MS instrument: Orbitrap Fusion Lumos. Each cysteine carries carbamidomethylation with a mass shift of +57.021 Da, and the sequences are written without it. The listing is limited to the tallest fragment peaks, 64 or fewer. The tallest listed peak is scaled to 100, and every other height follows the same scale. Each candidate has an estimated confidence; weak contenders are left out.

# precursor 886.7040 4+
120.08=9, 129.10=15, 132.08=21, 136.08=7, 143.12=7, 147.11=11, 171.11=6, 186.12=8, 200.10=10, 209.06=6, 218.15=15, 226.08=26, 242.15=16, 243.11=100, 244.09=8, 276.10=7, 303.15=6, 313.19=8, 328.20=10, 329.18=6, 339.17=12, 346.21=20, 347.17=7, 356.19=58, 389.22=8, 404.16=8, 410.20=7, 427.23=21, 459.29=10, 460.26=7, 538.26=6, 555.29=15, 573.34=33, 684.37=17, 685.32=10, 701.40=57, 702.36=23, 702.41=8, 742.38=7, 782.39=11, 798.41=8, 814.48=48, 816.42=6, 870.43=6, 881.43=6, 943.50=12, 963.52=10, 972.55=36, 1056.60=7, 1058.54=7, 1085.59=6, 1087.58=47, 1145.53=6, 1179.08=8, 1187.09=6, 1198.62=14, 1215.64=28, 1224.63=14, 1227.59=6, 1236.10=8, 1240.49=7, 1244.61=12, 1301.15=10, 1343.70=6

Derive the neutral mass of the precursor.
Evaluating 4 × (m/z − 1.00728) gives 3542.787 Da.

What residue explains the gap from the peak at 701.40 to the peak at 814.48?
The match is leucine or isoleucine (L/I): gap 113.08, residue mass 113.08.

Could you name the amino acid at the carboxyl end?
Lysine, K.

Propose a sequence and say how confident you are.
NQIAQFLQLDQEQKLQM(+15.99)QQQDSAIQNLQAK
Est. probability: 0.99
Alternatives: none

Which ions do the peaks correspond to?
120.08: immonium F, 129.10: y1-18, 147.11: y1, 200.10: int(AQ), 218.15: y2, 226.08: b2-17, 242.15: int(QI), 243.11: b2, 244.09: int(DQ), 276.10: int(QM(+15.99)), 313.19: int(QIA), 328.20: a3, 329.18: y3-17, 339.17: b3-17, 346.21: y3, 347.17: int(AQF), 356.19: b3, 389.22: int(QFL), 404.16: int(QM(+15.99)Q), 410.20: b4-17, 427.23: b4, 459.29: y4, 460.26: int(IAQF), 538.26: b5-17, 555.29: b5, 573.34: y5, 701.40: y6, 702.36: b6, 702.41: y6 iso1, 798.41: b7-17, 814.48: y7, 943.50: b8, 963.52: b16^2+, 972.55: y9, 1058.54: y18^2+, 1087.58: y10, 1187.09: y20^2+, 1198.62: y11-17, 1215.64: y11, 1236.10: y21-17^2+, 1244.61: y21^2+, 1301.15: y22^2+, 1343.70: y12

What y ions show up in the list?
y1, y2, y3, y4, y5, y6, y7, y9, y10, y11, y12, y18, y20, y21 and y22.

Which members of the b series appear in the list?
b2, b3, b4, b5, b6, b8 and b16.

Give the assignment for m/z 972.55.
m/z 972.55: y9, the last 9 residues (SAIQNLQAK), charge 1+.